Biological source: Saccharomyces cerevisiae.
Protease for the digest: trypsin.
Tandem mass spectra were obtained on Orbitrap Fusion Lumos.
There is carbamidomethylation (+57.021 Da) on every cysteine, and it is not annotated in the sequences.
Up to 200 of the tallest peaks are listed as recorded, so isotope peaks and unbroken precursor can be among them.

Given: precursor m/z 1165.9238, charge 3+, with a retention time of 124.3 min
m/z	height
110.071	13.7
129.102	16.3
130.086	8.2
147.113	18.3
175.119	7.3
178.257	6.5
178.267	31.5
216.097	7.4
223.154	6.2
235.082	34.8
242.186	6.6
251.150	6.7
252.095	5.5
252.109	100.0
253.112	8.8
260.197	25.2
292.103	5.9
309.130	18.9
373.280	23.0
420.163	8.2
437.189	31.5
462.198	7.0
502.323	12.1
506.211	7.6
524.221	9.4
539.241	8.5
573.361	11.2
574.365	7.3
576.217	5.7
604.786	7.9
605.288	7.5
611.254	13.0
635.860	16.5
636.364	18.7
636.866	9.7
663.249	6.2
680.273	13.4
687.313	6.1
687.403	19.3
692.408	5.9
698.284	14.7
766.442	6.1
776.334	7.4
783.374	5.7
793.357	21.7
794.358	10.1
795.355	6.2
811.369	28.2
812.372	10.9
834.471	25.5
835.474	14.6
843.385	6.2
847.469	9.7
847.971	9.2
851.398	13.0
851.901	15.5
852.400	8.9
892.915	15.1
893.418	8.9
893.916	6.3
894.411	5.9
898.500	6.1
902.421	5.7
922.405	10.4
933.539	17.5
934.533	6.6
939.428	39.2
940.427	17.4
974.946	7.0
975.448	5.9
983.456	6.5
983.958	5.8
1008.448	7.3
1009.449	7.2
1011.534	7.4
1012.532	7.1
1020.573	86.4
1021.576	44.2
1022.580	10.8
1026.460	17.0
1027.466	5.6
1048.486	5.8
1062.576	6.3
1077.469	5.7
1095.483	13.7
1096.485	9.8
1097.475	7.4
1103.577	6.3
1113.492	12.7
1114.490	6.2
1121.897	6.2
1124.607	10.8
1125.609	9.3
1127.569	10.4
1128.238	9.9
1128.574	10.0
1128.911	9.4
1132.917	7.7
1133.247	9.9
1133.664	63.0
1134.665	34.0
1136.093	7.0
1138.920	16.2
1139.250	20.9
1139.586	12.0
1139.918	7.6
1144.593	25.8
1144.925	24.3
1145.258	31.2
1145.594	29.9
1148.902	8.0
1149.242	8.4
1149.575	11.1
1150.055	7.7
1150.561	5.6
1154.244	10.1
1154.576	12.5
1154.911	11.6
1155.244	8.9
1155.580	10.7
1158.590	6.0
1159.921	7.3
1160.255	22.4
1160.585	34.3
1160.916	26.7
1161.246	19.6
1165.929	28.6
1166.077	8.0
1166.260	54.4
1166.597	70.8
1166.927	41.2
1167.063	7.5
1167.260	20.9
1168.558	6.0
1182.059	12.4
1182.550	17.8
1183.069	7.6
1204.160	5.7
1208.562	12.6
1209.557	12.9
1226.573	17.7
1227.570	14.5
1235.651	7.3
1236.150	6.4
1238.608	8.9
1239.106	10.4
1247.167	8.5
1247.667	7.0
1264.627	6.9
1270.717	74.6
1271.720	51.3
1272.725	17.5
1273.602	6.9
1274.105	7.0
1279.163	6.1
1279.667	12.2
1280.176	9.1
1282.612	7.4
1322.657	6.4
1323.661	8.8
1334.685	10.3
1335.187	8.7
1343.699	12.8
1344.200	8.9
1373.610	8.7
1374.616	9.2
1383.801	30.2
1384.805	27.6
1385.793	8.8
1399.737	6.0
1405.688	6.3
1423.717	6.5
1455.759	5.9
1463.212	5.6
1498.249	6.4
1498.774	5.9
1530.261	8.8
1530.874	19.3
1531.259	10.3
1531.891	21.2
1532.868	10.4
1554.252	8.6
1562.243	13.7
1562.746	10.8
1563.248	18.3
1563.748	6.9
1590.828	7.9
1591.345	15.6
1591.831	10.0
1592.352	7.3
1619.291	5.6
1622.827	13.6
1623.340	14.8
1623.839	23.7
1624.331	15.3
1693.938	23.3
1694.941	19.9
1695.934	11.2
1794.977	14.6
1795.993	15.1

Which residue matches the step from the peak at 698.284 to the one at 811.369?
It works out to 113.085, which fits leucine or isoleucine (L/I) (residue mass 113.084).

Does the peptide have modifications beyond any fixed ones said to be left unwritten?
Yes, specifically oxidation on M13.

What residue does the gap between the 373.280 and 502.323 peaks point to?
The residue mass of glutamate (E) is 129.043, which matches the gap of 129.043.

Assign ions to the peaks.
110.071,immonium H
129.102,y1-H2O
130.086,y1-NH3
147.113,y1
216.097,int. QS
223.154,int. LH-CO
235.082,b2-NH3
242.186,y2-H2O
251.150,int. LH
252.109,b2
253.112,b2+i
260.197,y2
292.103,b3-NH3
309.130,b3
373.280,y3
420.163,b4-NH3
437.189,b4
462.198,int. FNAE
502.323,y4
506.211,b5-H2O
524.221,b5
573.361,y5
574.365,y5+i
604.786,b12-H2O^2
605.288,b12-H2O^2+i
611.254,b6
635.860,y11^2
636.364,y11^2+i
636.866,y11^2+2i
680.273,b7-H2O
687.313,b13^2
687.403,y6
692.408,y12^2
698.284,b7
783.374,a8
793.357,b8-H2O
794.358,b8-H2O+i
795.355,b8-H2O+2i
811.369,b8
812.372,b8+i
834.471,y7
835.474,y7+i
847.469,y14^2
847.971,y14^2+i
851.398,b16^2
851.901,b16^2+i
852.400,b16^2+2i
892.915,b17-H2O^2
893.418,b17-H2O^2+i
893.916,b17-H2O^2+2i
894.411,b17-H2O^2+3i
922.405,b9-NH3
933.539,y8
939.428,b9
940.427,b9+i
974.946,b18-NH3^2
975.448,b18-NH3^2+i
983.456,b18^2
983.958,b18^2+i
1008.448,b10-H2O
1009.449,b10-H2O+i
1020.573,y9
1021.576,y9+i
1022.580,y9+2i
1026.460,b10
1027.466,b10+i
1095.483,b11-H2O
1096.485,b11-H2O+i
1113.492,b11
1114.490,b11+i
1133.664,y10
1134.665,y10+i
1144.593,parent-CH4SO^3
1144.925,parent-CH4SO^3+i
1145.258,parent-CH4SO^3+2i
1145.594,parent-CH4SO^3+3i
1159.921,parent-H2O^3
1160.255,parent-NH3^3
1160.585,parent-NH3^3+i
1160.916,parent-NH3^3+2i
1161.246,parent-NH3^3+3i
1165.929,parent^3
1166.260,parent^3+i
1166.597,parent^3+2i
1166.927,parent^3+3i
1182.059,b21^2
1208.562,b12-H2O
1209.557,b12-NH3
1226.573,b12
1227.570,b12+i
1235.651,y21^2
1236.150,y21^2+i
1238.608,b22^2
1239.106,b22^2+i
1247.167,y22-CH4SO^2
1247.667,y22-CH4SO^2+i
1270.717,y11
1271.720,y11+i
1272.725,y11+2i
1273.602,b23-NH3^2
1274.105,b23-NH3^2+i
1279.163,y22^2
1279.667,y22^2+i
1280.176,y22^2+2i
1334.685,y23-NH3^2
1335.187,y23-NH3^2+i
1373.610,b13
1374.616,b13+i
1383.801,y12
1384.805,y12+i
1399.737,y24^2
1530.874,y13
1531.891,y13+i
1562.243,b28^2
1562.746,b28^2+i
1563.248,b28^2+2i
1563.748,b28^2+3i
1590.828,y29-CH4SO^2
1622.827,y29^2
1623.340,y29^2+i
1623.839,y29^2+2i
1624.331,y29^2+3i
1693.938,y14
1694.941,y14+i
1695.934,y14+2i
1794.977,y15
1795.993,y15+i

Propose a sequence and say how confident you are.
{"NHGQSSSIQSSLM[Oxidation]TNLTYFLHLSVFNAELLK": "99%"}

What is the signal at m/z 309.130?
The ion b3 gives the peak at m/z 309.130; it corresponds to the first 3 residues (NHG), charge 1+.

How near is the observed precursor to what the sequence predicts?
Theory gives m/z 1165.9241; the error is then -0.2 ppm.